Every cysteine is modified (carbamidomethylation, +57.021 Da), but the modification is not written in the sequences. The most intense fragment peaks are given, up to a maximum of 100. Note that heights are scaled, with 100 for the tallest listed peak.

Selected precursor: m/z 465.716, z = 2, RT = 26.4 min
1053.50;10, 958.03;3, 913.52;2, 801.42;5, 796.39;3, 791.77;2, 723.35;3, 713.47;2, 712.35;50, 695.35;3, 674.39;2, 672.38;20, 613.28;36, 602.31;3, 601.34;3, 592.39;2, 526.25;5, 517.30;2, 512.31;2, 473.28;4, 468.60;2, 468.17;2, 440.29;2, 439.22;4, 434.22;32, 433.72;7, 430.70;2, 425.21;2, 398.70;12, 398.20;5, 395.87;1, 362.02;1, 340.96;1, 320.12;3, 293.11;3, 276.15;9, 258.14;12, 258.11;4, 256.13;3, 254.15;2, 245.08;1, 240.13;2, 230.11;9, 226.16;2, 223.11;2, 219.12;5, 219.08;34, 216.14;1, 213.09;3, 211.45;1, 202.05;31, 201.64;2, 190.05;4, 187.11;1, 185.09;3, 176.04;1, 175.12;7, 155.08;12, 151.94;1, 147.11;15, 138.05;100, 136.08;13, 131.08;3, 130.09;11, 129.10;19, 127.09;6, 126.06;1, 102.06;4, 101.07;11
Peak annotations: 147.11 is y(1); 276.15 is y(2); 439.22 is y(3); 526.25 is y(4); 613.28 is y(5); 712.35 is y(6); 219.08 is b(2); 129.10 is y(1)-H2O; 130.09 is y(1)-NH3; 258.14 is y(2)-H2O; 155.08 is b(2)-CH4SO; 254.15 is b(3)-CH4SO; 433.72 is prec-CH4SO 2+; 102.06 is imm. E; 136.08 is imm. Y
Candidates, best first:
1. AM[Oxidation]VSSYEK | 99%
Chemical formula: C39H63N9O15S
Calculated mass: 929.4164 Da
Share of listed intensity explained: 40%
Bonds covered: 6 of 7
Protein match: 2-oxoglutarate dehydrogenase, mitochondrial (Ogdh2, Q95T35)
Organism: Drosophila melanogaster
Precursor neutral mass: 929.417 Da

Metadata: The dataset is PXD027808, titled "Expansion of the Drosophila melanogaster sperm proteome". The sample was taken from Drosophila melanogaster. Conditions of this sample: strain: w1118; material: sperm from seminal vesicles; time: 7 days old; medium: cornmeal medium. The proteins had been digested by trypsin. Instrument used: Q Exactive.